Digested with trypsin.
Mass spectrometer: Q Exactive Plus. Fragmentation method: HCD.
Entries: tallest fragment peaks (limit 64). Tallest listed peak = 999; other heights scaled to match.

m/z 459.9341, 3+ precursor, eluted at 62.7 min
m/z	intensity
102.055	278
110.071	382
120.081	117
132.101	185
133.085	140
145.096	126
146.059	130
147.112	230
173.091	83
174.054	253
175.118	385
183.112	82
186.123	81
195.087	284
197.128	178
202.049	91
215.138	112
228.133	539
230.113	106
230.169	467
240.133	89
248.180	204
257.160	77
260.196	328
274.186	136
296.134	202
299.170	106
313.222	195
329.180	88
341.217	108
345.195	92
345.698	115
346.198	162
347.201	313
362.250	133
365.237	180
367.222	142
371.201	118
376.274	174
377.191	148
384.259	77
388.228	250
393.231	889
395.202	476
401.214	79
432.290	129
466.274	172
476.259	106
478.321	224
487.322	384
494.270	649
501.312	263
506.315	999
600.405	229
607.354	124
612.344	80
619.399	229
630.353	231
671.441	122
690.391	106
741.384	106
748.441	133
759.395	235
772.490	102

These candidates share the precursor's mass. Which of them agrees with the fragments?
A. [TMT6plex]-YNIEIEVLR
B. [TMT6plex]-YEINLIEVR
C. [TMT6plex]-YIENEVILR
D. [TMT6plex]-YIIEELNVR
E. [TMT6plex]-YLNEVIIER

Candidate D, [TMT6plex]-YIIEELNVR. Matched b and y ions per candidate: 2 for A, 3 for B, 3 for C, 10 for D and 3 for E.

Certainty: 0.99
Annotated peaks: immonium E at 102.055, y1 at 175.118, tag ion at 230.169, y2-NH3 at 257.160, y2 at 274.186, a1 at 365.237, y3-NH3 at 371.201, y3 at 388.228, b1 at 393.231, a2 at 478.321, y4 at 501.312, b2 at 506.315, y5-H2O at 612.344, b3 at 619.399, y5 at 630.353, y6-H2O at 741.384, b4 at 748.441, y6 at 759.395